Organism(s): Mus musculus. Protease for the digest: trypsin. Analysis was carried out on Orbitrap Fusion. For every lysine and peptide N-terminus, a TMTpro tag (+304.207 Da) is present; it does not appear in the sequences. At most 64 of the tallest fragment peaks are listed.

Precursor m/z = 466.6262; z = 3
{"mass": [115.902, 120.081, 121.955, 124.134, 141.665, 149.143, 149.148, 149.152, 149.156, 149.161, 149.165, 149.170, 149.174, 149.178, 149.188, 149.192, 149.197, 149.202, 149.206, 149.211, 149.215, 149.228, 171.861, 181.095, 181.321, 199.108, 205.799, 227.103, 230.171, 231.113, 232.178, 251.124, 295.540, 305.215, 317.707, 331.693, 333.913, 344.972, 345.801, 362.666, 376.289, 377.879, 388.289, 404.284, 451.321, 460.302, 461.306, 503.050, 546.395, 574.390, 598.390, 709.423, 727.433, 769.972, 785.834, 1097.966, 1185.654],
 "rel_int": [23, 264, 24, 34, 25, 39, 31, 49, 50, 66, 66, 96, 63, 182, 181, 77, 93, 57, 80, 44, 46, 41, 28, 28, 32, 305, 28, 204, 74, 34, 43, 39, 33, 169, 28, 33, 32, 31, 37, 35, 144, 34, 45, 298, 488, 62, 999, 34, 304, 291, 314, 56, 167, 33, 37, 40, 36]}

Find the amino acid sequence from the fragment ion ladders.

Given a precursor m/z of 466.6262 and a charge of 3+, the neutral mass equals 1396.857 Da.

y series, C-terminal end first, starting from the mass of water plus a proton (19.018):
y1 451.321: +432.303 = K(+304.21)
y2 598.390: +147.069 = F
y3 727.433: +129.043 = E
From the final y ion to the full peptide (MH+): 670.43 = a gap, left open

b-ion series, N-terminus onward, starting at 1.007 (a proton):
b1 404.284: +403.277 = V with the terminal +304.21
b2 461.306: +57.022 = G
b3 574.390: +113.084 = L/I

Joining the ladders at b 574.390 and y 727.433: 97.05 = P

Assigned peptide VGIPEFK, theoretical mass 1396.858 Da. Telling L from I takes more than these masses.

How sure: confident, 98%
Peak labels: [(461.306, "b2"), (451.321, "y1"), (598.390, "y2"), (199.108, "int(PE-CO)"), (546.395, "a3"), (404.284, "b1"), (574.390, "b3"), (120.081, "imm(F)"), (227.103, "int(PE)"), (305.215, "whole tag"), (727.433, "y3"), (376.289, "a1"), (709.423, "y3-H2O")]